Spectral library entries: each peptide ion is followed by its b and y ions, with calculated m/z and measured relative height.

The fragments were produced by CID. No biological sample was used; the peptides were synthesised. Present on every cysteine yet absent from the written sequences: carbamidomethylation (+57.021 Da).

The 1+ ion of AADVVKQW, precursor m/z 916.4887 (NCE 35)
(258.108 2) "b3"
(333.156 4) "y2"
(357.177 17) "b4"
(456.245 41) "b5"
(461.251 21) "y3"
(560.319 9) "y4"
(584.340 10) "b6"
(659.388 9) "y5"
(712.399 100) "b7"
(774.414 6) "y6"

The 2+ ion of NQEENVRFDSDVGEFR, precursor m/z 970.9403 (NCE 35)
(322.187 17) "y2"
(508.251 4) "y4"
(607.320 100) "y5"
(663.826 1) "y11²⁺"
(714.305 2) "b6"
(720.847 13) "y12²⁺"
(722.347 3) "y6"
(785.368 18) "y13²⁺"
(809.379 68) "y7"
(810.350 12) "b14²⁺"
(849.890 4) "y14²⁺"
(870.406 3) "b7"
(913.919 3) "y15²⁺"
(924.406 6) "y8"
(1017.475 2) "b8"
(1071.474 10) "y9"
(1132.502 71) "b9"
(1219.534 2) "b10"
(1334.561 90) "b11"
(1433.629 5) "b12"
(1490.651 2) "b13"
(1619.693 18) "b14"
(1766.762 4) "b15"

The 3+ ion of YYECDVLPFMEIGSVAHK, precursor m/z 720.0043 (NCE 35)
(327.134 10) "b2"
(456.177 3) "b3"
(486.253 3) "y9²⁺"
(541.309 2) "y5"
(598.331 7) "y6"
(608.313 22) "y11²⁺"
(616.207 3) "b4"
(664.855 20) "y12²⁺"
(711.415 7) "y7"
(731.234 1) "b5"
(771.903 17) "y14²⁺"
(830.303 4) "b6"
(840.457 3) "y8"
(851.918 37) "y15²⁺"
(916.440 100) "y16²⁺"
(943.387 6) "b7"
(971.498 1) "y9"
(997.971 10) "y17²⁺"
(1006.450 1) "b17²⁺"
(1187.508 1) "b9"
(1215.619 6) "y11"
(1447.591 1) "b11"